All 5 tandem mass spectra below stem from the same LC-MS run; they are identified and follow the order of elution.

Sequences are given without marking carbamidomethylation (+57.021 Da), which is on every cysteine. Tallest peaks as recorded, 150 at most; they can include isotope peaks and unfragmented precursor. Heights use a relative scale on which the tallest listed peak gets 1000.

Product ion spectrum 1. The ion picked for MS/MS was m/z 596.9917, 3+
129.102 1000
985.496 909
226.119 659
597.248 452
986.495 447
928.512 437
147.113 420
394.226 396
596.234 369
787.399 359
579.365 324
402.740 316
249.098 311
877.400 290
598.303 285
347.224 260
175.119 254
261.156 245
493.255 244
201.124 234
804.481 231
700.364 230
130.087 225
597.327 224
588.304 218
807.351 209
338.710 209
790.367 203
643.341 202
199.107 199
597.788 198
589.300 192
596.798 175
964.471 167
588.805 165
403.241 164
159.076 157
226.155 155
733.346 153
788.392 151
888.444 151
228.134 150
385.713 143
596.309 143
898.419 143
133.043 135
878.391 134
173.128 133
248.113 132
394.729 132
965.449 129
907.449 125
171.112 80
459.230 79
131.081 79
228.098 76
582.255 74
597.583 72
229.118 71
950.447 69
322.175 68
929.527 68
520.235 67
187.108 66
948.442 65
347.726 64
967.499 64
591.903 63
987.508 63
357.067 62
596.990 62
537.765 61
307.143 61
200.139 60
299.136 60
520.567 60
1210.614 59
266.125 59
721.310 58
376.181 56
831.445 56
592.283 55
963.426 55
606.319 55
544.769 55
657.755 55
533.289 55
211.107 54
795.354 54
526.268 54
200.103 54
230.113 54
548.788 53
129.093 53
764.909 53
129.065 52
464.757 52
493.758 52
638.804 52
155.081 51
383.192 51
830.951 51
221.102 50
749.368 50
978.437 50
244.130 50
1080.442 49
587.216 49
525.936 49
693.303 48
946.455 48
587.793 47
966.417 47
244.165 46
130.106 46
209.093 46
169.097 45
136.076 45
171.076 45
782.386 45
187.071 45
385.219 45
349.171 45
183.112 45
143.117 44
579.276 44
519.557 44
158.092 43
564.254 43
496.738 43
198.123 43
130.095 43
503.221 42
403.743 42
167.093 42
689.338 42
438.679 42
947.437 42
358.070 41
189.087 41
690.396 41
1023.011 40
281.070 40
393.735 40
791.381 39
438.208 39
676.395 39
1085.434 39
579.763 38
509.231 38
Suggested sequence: KPKPQPQPTSGPGIDNK 99%
Elemental formula: C78H129N23O25
Labelled peaks:
* 129.102 = y1-H2O
* 985.496 = y10
* 986.495 = y10 13C
* 147.113 = y1
* 394.226 = b7-NH3 2+
* 787.399 = y8
* 579.365 = b5
* 402.740 = b7 2+
* 261.156 = y2
* 493.255 = y10 2+
* 804.481 = b7
* 700.364 = y7
* 130.087 = y1-NH3
* 338.710 = b6 2+
* 643.341 = y6
* 403.241 = b7 2+ 13C
* 226.155 = b2
* 888.444 = y9
* 394.729 = b7-NH3 2+ 13C
* 131.081 = y2 2+
* 322.175 = y6 2+
* 967.499 = y10-H2O
* 596.990 = p 3+
* 299.136 = int(SGPG)
* 1210.614 = y12
* 376.181 = y3
* 764.909 = b15 2+
* 493.758 = y10 2+ 13C
* 383.192 = int(PGID)
* 244.130 = y2-NH3
* 130.106 = y1-H2O 13C
* 403.743 = b7 2+ 13C2
* 393.735 = b7-H2O 2+

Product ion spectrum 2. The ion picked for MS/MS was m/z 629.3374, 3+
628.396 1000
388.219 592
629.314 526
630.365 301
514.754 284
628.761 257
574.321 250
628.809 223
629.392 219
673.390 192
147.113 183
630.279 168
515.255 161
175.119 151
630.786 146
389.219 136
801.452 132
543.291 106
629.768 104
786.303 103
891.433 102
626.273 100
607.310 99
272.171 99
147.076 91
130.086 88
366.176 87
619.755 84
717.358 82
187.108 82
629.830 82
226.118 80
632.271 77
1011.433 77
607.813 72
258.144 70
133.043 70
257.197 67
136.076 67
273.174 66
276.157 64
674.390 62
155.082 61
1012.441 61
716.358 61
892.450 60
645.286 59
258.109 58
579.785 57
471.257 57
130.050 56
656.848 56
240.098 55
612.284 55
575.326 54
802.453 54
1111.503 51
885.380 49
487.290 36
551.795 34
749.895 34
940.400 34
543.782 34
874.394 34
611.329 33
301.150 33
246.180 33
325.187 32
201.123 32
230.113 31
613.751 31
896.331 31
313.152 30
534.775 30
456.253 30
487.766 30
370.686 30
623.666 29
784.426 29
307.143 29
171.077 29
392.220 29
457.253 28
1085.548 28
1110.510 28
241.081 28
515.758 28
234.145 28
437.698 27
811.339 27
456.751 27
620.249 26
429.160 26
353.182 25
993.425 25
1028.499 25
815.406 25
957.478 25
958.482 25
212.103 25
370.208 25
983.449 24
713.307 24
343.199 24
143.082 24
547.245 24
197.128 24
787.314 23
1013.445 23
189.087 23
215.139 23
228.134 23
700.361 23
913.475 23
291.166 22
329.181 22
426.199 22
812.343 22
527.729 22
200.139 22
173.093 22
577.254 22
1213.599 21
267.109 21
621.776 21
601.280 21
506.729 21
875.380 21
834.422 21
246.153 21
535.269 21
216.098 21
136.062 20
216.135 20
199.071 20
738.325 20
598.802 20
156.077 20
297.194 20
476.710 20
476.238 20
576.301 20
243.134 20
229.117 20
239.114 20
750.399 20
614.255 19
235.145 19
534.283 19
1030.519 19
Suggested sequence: KKPGAETSGTQQVSVPGSK 99%
Elemental formula: C79H136N24O29
Labelled peaks:
* 388.219 = y4
* 574.321 = y6
* 673.390 = y7
* 147.113 = y1
* 389.219 = y4 13C
* 801.452 = y8
* 543.291 = b11 2+
* 607.310 = b12 2+
* 130.086 = y1-NH3
* 226.118 = int(PGA)
* 607.813 = b12 2+ 13C
* 257.197 = b2
* 674.390 = y7 13C
* 258.109 = int(GAE)
* 656.848 = b13 2+
* 240.098 = int(GAE-H2O)
* 575.326 = y6 13C
* 802.453 = y8 13C
* 487.290 = y5
* 749.895 = b15 2+
* 534.775 = b11-NH3 2+
* 456.253 = y9-H2O 2+
* 623.666 = p-NH3 3+
* 784.426 = y8-NH3
* 392.220 = y8-H2O 2+
* 457.253 = y9-H2O 2+ 13C2
* 1085.548 = b11
* 234.145 = y2
* 456.751 = y9-H2O 2+ 13C
* 815.406 = y17 2+
* 370.208 = y4-H2O
* 700.361 = b14 2+
* 291.166 = y3
* 1213.599 = b12
* 216.135 = y2-H2O
* 598.802 = b12-NH3 2+
* 750.399 = b15 2+ 13C
* 235.145 = y5-H2O 2+
* 534.283 = b11-H2O 2+

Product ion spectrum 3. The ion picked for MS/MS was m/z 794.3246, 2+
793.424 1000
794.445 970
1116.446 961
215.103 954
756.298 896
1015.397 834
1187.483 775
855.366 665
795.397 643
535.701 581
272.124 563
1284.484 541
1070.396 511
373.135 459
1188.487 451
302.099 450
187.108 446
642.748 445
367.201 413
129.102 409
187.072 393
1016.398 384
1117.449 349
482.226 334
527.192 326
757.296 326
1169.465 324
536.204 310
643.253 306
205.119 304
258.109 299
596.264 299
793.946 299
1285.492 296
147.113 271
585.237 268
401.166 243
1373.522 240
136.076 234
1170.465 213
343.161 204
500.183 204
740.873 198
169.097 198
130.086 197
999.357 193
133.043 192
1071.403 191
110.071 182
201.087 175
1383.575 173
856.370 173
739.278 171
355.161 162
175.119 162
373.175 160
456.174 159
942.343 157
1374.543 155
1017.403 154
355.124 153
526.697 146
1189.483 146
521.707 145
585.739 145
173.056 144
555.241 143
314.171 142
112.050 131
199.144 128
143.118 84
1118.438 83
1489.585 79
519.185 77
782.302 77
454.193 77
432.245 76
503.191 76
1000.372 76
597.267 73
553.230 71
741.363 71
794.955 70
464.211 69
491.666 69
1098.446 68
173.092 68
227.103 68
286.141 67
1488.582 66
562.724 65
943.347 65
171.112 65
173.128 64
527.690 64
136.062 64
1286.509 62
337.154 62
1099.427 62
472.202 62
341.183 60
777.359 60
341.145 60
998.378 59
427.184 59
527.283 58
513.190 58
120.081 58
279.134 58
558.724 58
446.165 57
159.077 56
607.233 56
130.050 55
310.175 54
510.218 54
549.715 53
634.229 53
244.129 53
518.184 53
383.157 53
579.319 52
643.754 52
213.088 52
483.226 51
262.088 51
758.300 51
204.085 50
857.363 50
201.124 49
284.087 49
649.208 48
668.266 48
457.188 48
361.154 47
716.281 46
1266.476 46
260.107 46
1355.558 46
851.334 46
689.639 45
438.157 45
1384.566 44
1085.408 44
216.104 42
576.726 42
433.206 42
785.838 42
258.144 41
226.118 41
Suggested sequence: VDGEATCVCNN(+0.98)GYK 99%
Elemental formula: C63H98N18O26S2
Labelled peaks:
* 1116.446 = y9
* 215.103 = b2
* 756.298 = y6
* 1015.397 = y8
* 1187.483 = y10
* 855.366 = y7
* 272.124 = b3
* 373.135 = int(DGEA)
* 1188.487 = y10 13C
* 302.099 = int(DGE)
* 187.108 = a2
* 367.201 = y3
* 129.102 = y1-H2O
* 187.072 = int(GE)
* 1016.398 = y8 13C
* 1117.449 = y9 13C
* 482.226 = y4
* 757.296 = y6 13C
* 1169.465 = y10-H2O
* 258.109 = int(GEA)
* 596.264 = y5
* 147.113 = y1
* 585.237 = y10-H2O 2+
* 401.166 = b4
* 136.076 = immonium Y
* 1170.465 = y10-H2O 13C
* 130.086 = y1-NH3
* 133.043 = immonium C(cam)
* 201.087 = int(EA)
* 856.370 = y7 13C
* 739.278 = y6-NH3
* 373.175 = a4
* 1017.403 = y8 13C2
* 1189.483 = y10 13C2
* 585.739 = y10-H2O 2+ 13C
* 173.056 = int(DG)
* 555.241 = b6-H2O
* 1489.585 = y13 13C
* 454.193 = b5-H2O
* 597.267 = y5 13C
* 464.211 = y4-H2O
* 1098.446 = y9-H2O
* 173.092 = int(AT)
* 1488.582 = y13
* 1099.427 = y9-NH3
* 472.202 = b5
* 998.378 = y8-NH3
* 558.724 = y9 2+
* 159.077 = int(GE-CO)
* 310.175 = y2
* 549.715 = y9-H2O 2+
* 244.129 = a3
* 383.157 = b4-H2O
* 483.226 = y4 13C
* 262.088 = int(TC)
* 758.300 = y6 13C2
* 284.087 = int(DGE-H2O)
* 361.154 = int(TCV)
* 260.107 = int(CV)
* 1355.558 = y12-H2O
* 216.104 = b2 13C

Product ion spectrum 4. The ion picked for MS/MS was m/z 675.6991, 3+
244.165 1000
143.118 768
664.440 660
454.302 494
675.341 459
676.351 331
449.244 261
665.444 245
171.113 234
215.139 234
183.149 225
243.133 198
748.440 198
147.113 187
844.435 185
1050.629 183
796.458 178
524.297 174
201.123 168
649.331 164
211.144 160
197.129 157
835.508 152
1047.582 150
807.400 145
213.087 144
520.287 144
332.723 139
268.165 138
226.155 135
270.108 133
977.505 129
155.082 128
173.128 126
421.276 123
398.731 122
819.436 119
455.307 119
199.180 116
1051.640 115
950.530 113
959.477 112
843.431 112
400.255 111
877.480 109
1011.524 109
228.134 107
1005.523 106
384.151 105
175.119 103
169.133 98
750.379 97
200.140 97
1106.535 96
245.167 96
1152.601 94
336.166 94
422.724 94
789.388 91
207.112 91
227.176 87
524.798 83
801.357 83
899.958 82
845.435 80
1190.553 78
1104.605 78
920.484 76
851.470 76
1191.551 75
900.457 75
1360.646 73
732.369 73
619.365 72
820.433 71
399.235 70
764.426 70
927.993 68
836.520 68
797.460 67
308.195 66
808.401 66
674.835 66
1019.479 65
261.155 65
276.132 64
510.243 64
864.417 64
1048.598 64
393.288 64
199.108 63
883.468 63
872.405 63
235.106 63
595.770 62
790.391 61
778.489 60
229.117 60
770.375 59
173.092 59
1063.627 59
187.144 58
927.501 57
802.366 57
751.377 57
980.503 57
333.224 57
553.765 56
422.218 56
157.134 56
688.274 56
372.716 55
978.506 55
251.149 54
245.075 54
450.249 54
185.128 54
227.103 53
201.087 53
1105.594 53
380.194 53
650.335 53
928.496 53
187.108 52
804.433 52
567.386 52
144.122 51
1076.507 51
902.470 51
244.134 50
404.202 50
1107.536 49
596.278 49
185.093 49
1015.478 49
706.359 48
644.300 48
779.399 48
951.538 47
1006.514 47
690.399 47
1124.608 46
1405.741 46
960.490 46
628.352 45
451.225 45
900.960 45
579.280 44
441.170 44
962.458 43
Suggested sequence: GIPTHLAETGPDGNPLPIPK at M+1 99%
Elemental formula: C91H146N24O28
Labelled peaks:
* 244.165 = y2
* 143.118 = a2
* 664.440 = y6
* 454.302 = y4
* 665.444 = y6 13C
* 171.113 = b2
* 147.113 = y1
* 524.297 = y10 2+
* 649.331 = int(PTHLAE)
* 835.508 = y8
* 1047.582 = y10
* 520.287 = int(PTHLA)
* 332.723 = y6 2+
* 268.165 = b3
* 226.155 = y2-H2O
* 270.108 = int(GPD)
* 977.505 = b10
* 819.436 = b8
* 455.307 = y4 13C
* 950.530 = y9
* 384.151 = int(PDGN)
* 245.167 = y2 13C
* 336.166 = int(PTH)
* 524.798 = y10 2+ 13C
* 1104.605 = y11
* 920.484 = b9
* 1360.646 = b14
* 820.433 = b8 13C
* 308.195 = int(PLP)
* 778.489 = y7
* 333.224 = y6 2+ 13C
* 978.506 = b10 13C
* 650.335 = int(PTHLAE) 13C
* 567.386 = y5
* 144.122 = a2 13C
* 902.470 = b9-H2O
* 951.538 = y9 13C
* 690.399 = b7
* 1405.741 = y14

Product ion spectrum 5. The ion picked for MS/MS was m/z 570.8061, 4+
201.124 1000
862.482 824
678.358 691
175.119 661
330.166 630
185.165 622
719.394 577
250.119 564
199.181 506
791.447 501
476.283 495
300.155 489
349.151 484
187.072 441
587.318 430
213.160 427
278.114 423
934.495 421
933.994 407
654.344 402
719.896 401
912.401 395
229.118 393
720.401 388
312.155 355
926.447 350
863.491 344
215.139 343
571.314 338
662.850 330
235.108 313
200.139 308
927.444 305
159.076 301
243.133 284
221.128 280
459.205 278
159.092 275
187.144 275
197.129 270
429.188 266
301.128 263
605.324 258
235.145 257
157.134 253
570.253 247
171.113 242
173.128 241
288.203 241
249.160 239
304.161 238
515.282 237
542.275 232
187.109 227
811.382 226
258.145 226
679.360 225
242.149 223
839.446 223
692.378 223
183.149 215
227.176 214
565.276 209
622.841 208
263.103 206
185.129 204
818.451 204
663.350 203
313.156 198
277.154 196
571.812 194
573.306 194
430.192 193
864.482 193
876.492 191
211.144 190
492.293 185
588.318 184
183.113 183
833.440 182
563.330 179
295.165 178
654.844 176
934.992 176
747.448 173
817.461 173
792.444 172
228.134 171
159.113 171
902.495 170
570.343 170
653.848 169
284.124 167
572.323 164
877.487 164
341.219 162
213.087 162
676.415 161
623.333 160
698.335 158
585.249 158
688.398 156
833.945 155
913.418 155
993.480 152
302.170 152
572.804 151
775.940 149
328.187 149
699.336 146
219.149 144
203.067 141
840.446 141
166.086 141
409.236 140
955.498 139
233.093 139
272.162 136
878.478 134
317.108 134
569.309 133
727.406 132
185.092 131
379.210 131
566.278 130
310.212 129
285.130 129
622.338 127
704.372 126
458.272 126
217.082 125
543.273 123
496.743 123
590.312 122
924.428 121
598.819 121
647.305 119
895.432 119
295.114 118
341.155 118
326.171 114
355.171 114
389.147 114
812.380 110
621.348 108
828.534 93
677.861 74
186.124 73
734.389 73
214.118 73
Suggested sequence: GELIGGSDIIQQLHESGELRK at M+1 90%
Elemental formula: C97H163N29O34
Labelled peaks:
* 719.394 = y12 2+
* 300.155 = b3
* 187.072 = b2
* 934.495 = y17 2+ 13C
* 933.994 = y17 2+
* 654.344 = y11-NH3 2+
* 719.896 = y12 2+ 13C
* 720.401 = y12 2+ 13C2
* 662.850 = y11 2+
* 200.139 = y3-NH3 2+
* 159.076 = a2
* 818.451 = y7
* 663.350 = y11 2+ 13C
* 833.440 = y14 2+
* 654.844 = y11-NH3 2+ 13C
* 934.992 = y17 2+ 13C2
* 653.848 = y11-H2O 2+
* 833.945 = y14 2+ 13C
* 775.940 = y13 2+
* 955.498 = b10
* 272.162 = a3
* 590.312 = y10-NH3 2+
* 598.819 = y10 2+

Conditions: Sample organism: Giardia lamblia ATCC 50803. Sample details: material: trophozoite cells; medium: TYI-S-33; strain: WB-C6; genotype: parental, metronidazole sensitive. Proteolytic enzyme: trypsin. Instrument: Q Exactive Plus, HCD.